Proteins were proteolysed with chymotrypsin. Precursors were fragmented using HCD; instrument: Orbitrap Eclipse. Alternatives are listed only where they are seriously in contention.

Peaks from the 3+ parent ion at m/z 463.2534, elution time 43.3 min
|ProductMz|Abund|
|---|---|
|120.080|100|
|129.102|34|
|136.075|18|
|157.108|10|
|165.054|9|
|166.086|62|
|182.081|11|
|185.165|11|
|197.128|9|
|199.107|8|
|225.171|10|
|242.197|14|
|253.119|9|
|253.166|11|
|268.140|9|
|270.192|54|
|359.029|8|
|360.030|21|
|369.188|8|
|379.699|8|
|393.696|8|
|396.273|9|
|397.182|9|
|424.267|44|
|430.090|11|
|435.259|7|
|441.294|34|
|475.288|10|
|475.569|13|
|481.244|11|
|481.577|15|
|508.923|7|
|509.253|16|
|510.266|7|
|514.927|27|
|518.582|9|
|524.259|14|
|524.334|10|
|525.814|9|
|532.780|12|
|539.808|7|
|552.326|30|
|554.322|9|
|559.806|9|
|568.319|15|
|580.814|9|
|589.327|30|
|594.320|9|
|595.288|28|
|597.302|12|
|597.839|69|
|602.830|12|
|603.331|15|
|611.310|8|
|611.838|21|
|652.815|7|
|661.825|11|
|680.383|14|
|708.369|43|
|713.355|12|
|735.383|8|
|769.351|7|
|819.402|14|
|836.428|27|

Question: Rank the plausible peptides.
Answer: RLPGQQLREGSF (99%)

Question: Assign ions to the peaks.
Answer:
immonium F 120.080
y(1) 166.086
a(2) 242.197
y(2) 253.119
b(2)-NH3 253.166
b(2) 270.192
a(4) 396.273
b(4) 424.267
b(8)++ 475.288
a(5) 524.334
b(9)++ 539.808
b(5) 552.326
b(10)-NH3++ 559.806
b(10)++ 568.319
y(5) 595.288
b(11)-H2O++ 602.830
b(11)-NH3++ 603.331
b(11)++ 611.838
b(6) 680.383
y(6) 708.369
y(7)-NH3 819.402
y(7) 836.428

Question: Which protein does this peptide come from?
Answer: Sorting nexin-17 (SNX17, Q15036), residues 302 to 313.

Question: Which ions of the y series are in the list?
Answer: y1, y2, y5, y6 and y7.

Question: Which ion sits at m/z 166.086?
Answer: Peak m/z 166.086 -> y(1): the last residue (F), charge 1+.